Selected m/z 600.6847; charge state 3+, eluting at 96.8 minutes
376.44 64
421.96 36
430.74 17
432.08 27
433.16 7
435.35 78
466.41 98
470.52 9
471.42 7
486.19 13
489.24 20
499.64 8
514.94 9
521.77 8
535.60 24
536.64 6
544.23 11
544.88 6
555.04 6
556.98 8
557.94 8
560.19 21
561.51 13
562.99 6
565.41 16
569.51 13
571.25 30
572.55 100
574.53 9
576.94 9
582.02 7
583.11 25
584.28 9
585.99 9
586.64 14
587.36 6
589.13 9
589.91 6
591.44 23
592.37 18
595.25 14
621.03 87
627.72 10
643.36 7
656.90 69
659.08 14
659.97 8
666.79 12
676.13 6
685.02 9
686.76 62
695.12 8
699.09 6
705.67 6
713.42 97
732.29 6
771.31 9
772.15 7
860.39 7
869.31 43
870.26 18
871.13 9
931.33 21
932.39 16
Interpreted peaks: 432.08 y3 +PC(+57.02)R | 560.19 y4 +Q | 659.08 y5 +V | 869.31 y7 +PL | 435.35 y7²⁺ | 470.52 y8²⁺ +A | 544.23 y9²⁺ +F | 713.42 b5 | 860.39 b6 +F | 931.33 b7 +A | 466.41 b7²⁺ | 514.94 b8²⁺ +P | 571.25 b9²⁺ +L | 621.03 b10²⁺ +V | 685.02 b11²⁺ +Q | 433.16 y3 isotope | 659.97 y5 isotope | 870.26 y7 isotope
What it could be:
1. (+229.16)-ILAVSFAPLVQPC(+57.02)R 99%
Molecular formula: C80[13C]4H139N20[15N]O20S
Calculated monoisotopic mass: 1799.0331 Da
Precursor mass error: -0.4 ppm
Explained intensity: 43%
Bond coverage: 7 of 13
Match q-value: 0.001
Taxon: Mus musculus
Stretches of unproven order: I1-S5, P12-R14

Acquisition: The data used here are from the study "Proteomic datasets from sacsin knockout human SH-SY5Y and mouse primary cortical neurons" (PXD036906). Material from Mus musculus was analysed. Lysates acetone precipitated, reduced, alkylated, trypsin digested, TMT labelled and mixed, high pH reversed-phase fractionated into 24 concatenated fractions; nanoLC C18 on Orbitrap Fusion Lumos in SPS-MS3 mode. Proteins were cut into peptides with trypsin. Tandem mass spectra were obtained by CID. MS2 resolution: low (0.5 m/z tolerance).